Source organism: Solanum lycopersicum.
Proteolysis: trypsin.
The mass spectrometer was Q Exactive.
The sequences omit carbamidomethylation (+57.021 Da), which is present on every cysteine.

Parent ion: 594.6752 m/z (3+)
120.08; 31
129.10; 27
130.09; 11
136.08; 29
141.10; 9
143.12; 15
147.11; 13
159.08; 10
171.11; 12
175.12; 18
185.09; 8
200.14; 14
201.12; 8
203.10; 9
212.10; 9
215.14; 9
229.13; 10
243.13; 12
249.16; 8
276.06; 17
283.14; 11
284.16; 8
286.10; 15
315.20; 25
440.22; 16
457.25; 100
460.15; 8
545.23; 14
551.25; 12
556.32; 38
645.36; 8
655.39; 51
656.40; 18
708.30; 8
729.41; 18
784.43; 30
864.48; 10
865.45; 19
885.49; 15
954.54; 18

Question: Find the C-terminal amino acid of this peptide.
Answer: R, that is, arginine.

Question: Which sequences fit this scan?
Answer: VKETTGIVGLEVVPNAR (very high)

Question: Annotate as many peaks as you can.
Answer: {"y4": 457.25, "y6": 655.39, "y5": 556.32, "y7": 784.43, "y9": 954.54, "b7": 729.41, "y1": 175.12, "y4-NH3": 440.22, "int. GI-CO": 143.12, "int. LE": 243.13, "int. GI": 171.11, "int. PNA": 283.14, "int. TG": 159.08, "y4++": 229.13, "int. LE-CO": 215.14, "int. PN": 212.10, "int. TT": 203.10, "int. TT-H2O": 185.09}

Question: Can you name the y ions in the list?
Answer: y1, y4, y5, y6, y7 and y9.